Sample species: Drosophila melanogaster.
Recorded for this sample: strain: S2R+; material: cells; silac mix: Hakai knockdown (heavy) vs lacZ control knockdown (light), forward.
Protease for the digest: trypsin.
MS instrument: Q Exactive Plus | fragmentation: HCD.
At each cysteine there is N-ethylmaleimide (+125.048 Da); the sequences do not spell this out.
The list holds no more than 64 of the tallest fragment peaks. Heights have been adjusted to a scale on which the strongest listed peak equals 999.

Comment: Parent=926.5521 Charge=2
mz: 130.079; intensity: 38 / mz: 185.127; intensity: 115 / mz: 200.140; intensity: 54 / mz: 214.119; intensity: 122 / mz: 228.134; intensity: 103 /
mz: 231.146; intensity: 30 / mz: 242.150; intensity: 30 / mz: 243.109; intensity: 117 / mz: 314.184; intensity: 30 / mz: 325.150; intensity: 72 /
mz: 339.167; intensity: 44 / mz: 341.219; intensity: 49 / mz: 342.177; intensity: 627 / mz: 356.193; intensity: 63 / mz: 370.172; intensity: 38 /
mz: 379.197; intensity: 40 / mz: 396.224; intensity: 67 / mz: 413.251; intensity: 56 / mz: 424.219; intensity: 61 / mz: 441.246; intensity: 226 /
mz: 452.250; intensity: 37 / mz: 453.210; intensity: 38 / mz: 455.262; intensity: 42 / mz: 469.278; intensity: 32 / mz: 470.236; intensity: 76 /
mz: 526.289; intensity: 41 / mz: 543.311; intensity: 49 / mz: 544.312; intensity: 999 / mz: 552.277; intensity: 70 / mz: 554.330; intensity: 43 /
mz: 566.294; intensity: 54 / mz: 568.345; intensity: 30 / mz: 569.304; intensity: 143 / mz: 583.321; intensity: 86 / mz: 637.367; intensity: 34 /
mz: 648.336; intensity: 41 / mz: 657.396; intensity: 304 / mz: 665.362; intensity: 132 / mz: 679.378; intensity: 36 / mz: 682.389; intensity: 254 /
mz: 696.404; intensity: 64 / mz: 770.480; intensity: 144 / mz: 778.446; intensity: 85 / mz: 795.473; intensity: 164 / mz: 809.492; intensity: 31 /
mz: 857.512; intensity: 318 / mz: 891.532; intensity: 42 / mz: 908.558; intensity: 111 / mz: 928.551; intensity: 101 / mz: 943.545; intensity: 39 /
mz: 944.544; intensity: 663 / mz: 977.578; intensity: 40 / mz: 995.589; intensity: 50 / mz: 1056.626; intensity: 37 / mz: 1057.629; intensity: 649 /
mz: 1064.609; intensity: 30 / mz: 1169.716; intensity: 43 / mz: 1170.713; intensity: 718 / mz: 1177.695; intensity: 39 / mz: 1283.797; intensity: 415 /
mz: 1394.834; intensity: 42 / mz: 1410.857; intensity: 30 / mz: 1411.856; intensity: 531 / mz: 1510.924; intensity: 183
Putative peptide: VNQVQIILSSILPYVR[Label:13C(6)15N(4)]
Match probability: 0.99
PTMs: a heavy SILAC label on R16
Mass error: +2.1 ppm
Matched intensity: 88%
Source protein: Serine/threonine-protein phosphatase PP2A 65 kDa regulatory subunit (Pp2A-29B, P36179)
Residues: 318-333
Measured neutral mass: 1851.090 Da
Ions assigned: 185.127: y1, 544.312: y4, 657.396: y5, 770.480: y6, 857.512: y7, 944.544: y8, 1057.629: y9, 1170.713: y10, 1283.797: y11, 1411.856: y12, 1510.924: y13, 214.119: b2, 342.177: b3, 441.246: b4, 569.304: b5, 682.389: b6, 795.473: b7, 908.558: b8, 995.589: b9, 1394.834: y12-NH3, 325.150: b3-NH3, 424.219: b4-NH3, 552.277: b5-NH3, 665.362: b6-NH3, 778.446: b7-NH3, 891.532: b8-NH3, 977.578: b9-H2O, 1064.609: b10-H2O, 1177.695: b11-H2O, 314.184: a3, 413.251: a4, 200.140: int. QV-CO, 228.134: int. QV, 242.150: int. QI, 243.109: int. NQ, 341.219: int. VQI, 356.193: int. QVQ, 469.278: int. QVQI, 470.236: int. NQVQ